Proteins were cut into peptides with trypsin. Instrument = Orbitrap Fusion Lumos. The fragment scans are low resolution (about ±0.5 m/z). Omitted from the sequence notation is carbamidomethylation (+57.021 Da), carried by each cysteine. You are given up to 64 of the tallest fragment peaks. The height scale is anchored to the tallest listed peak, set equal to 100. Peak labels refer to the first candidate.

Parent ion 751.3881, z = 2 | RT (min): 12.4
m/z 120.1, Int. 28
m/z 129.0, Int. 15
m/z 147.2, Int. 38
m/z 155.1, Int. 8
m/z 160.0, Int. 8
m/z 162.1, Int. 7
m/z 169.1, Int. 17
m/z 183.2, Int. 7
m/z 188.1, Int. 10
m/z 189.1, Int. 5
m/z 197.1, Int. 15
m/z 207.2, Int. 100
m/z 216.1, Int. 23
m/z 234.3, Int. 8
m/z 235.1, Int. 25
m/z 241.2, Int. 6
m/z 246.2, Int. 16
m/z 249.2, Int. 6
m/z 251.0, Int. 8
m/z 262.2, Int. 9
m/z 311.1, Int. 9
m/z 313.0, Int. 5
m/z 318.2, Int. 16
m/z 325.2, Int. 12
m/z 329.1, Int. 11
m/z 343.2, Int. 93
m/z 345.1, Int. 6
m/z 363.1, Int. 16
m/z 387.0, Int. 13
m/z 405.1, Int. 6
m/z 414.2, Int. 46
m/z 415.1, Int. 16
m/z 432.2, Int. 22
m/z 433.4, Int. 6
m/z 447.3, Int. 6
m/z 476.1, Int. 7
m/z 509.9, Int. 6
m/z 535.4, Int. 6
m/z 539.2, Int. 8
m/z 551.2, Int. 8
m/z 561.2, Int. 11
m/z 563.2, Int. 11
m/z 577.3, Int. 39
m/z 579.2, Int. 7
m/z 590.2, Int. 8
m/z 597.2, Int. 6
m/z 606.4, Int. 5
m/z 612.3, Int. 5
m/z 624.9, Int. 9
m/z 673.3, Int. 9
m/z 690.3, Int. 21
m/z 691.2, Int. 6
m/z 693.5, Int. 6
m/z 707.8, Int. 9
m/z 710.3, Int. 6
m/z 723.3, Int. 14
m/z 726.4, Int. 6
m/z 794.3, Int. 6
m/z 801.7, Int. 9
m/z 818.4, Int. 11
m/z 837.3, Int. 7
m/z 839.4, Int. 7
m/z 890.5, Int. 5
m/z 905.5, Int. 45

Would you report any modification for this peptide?
No modifications to list.

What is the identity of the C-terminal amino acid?
The residue is lysine (K).

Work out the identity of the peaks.
y1 +K (147.2) | y2 +V (246.2) | y3 +P (343.2) | y4 +A (414.2) | y5 +Y (577.3) | y6 +L (690.3) | y7 +Q (818.4) | y8 +S (905.5) | y12²⁺ (707.8) | b2 +SF (235.1) | b5 +TNF (597.2) | y1-H2O (129.0) | y3-H2O (325.2) | b3-H2O (318.2) | b4-H2O (432.2) | b5-H2O (579.2) | b7-H2O (794.3) | a2 (207.2) | Imm-F (120.1) | y4 M+1 (415.1) | b4-H2O M+1 (433.4) | y6 M+1 (691.2)

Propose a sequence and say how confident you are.
SFTNFSQLYAPVK 0.99

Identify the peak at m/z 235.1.
That peak, m/z 235.1, is b2: the first 2 residues (SF), charge 1+.

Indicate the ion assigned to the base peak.
m/z 207.2 represents a2, namely the first 2 residues (SF), charge 1+, minus CO.

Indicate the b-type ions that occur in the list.
b2 and b5.

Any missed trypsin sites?
No missed cleavages.